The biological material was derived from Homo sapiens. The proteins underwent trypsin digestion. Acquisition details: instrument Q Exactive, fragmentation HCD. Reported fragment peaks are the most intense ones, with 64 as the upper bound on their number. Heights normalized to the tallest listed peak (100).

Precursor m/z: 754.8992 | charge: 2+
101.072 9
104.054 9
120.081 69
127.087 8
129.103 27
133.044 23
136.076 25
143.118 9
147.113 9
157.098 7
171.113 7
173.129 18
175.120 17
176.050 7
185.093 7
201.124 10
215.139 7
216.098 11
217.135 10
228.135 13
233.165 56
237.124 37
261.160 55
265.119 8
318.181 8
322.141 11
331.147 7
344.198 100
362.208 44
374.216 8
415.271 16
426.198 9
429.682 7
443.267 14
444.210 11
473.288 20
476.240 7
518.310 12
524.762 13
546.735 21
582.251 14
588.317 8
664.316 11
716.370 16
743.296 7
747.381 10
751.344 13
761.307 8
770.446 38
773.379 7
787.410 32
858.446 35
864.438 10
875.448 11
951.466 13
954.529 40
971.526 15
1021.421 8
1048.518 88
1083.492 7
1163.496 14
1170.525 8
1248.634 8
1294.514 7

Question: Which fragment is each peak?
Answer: 344.198: b3-H2O; 1048.518: y10; 120.081: immonium F; 233.165: a2; 261.160: b2; 362.208: b3; 129.103: y1-H2O; 173.129: internal-TV-CO; 443.267: b4-H2O; 951.466: y9; 751.344: y7; 524.762: y10^2; 664.316: y6; 864.438: y8; 201.124: internal-TV; 147.113: y1; 1248.634: y12; 185.093: internal-PS; 476.240: y4; 215.139: internal-LT; 157.098: internal-PS-CO

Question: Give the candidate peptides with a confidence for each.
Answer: FLTVPSLSSTAEEK (99%)